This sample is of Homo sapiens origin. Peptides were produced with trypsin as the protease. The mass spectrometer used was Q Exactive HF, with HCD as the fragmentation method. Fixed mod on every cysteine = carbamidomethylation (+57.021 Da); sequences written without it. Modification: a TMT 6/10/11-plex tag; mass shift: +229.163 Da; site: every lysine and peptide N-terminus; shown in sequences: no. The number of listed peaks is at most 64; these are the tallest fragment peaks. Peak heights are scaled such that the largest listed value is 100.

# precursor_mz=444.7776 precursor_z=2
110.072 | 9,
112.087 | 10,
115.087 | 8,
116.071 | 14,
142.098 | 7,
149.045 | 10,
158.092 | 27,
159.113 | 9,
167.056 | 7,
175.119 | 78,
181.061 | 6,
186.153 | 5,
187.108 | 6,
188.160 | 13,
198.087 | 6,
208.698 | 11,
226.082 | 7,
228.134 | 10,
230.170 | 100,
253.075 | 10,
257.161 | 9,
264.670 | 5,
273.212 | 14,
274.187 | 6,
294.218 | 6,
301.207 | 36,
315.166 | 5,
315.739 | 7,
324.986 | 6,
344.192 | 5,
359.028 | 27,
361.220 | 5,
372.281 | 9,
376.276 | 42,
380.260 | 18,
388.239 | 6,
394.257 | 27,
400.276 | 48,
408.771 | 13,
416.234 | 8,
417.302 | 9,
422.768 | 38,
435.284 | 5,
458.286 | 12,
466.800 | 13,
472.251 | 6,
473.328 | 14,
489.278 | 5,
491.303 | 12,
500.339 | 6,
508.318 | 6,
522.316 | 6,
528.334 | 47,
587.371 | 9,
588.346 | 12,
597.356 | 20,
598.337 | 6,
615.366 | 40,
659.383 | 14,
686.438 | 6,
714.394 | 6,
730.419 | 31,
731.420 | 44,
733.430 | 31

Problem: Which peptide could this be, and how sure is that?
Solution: GLAGSVR
Confidence: 0.90
Other possibilities: none close

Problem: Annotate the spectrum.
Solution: 230.170 intact tag, 175.119 y1, 400.276 b2, 528.334 b4, 615.366 b5, 158.092 y1-NH3, 597.356 b5-H2O, 112.087 immonium R-NH3, 372.281 a2, 257.161 y2-NH3, 587.371 a5, 274.187 y2, 472.251 y5-NH3, 500.339 a4, 361.220 y3, 489.278 y5, 315.166 int AGSV, 344.192 y3-NH3